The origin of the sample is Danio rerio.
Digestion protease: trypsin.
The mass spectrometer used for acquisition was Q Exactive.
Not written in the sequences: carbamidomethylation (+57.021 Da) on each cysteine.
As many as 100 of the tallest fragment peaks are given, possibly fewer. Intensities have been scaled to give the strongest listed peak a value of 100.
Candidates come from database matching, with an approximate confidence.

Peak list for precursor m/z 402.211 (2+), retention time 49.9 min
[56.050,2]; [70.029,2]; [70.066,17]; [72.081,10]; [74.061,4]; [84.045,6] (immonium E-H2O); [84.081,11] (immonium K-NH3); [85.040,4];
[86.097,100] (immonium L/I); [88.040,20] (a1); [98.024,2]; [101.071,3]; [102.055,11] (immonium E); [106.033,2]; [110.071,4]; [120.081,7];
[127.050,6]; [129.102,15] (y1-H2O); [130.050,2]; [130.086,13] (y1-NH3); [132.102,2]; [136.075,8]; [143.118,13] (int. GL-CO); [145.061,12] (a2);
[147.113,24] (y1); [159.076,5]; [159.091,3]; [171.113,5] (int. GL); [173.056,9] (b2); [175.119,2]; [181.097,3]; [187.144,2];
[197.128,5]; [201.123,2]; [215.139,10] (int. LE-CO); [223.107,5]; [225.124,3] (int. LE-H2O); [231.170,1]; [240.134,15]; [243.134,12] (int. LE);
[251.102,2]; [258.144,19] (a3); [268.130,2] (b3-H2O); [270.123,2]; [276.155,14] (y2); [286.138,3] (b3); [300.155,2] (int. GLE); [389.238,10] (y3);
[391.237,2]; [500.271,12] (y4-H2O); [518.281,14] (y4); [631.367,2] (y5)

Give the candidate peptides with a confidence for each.
DGLEIEK (confident, 99%)

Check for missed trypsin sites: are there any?
Missed cleavages: none.

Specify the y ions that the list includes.
y1, y2, y3, y4 and y5.

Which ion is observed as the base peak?
m/z 86.097 is immonium L/I: the immonium ion of leucine or isoleucine.

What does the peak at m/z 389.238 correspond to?
The peak at m/z 389.238 belongs to y3, i.e. the last 3 residues (IEK), charge 1+.